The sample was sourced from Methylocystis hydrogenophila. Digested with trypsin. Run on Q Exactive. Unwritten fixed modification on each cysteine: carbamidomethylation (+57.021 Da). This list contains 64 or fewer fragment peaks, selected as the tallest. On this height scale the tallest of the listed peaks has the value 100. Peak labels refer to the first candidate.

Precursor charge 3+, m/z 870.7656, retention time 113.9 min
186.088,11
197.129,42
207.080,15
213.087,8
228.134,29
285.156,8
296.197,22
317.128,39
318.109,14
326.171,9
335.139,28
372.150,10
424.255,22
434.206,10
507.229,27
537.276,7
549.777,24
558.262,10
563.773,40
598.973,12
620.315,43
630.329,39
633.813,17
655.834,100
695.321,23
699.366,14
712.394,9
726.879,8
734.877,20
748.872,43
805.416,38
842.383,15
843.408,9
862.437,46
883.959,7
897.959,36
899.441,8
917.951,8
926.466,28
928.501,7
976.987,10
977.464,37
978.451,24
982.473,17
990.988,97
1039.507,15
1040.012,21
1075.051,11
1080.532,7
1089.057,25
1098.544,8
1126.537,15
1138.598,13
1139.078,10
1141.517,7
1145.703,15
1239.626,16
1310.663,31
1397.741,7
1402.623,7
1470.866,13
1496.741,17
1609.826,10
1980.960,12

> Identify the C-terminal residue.
Methionine, symbol M.

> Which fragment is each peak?
207.080 y2 +GM, 558.262 b5, 695.321 b6 +H, 842.383 b7 +F, 507.229 b10(2+) +GGG, 1126.537 b11 +I, 563.773 b11(2+), 1239.626 b12 +L, 620.315 b12(2+), 1310.663 b13 +A, 655.834 b13(2+), 1496.741 b14 +W, 748.872 b14(2+), 1609.826 b15 +L, 805.416 b15(2+), 862.437 b16(2+) +N, 897.959 b17(2+) +A, 926.466 b18(2+) +G, 318.109 y3-H2O, 917.951 b18-NH3(2+), 1098.544 a11, 186.088 internal AN, 197.129 internal PV, 228.134 internal LN, 285.156 internal GGGI, 296.197 internal PVV, 424.255 internal QPVV

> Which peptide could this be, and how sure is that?
RDANTHFGGGILAWLNAGQPVVEGM
Probability correct: 99%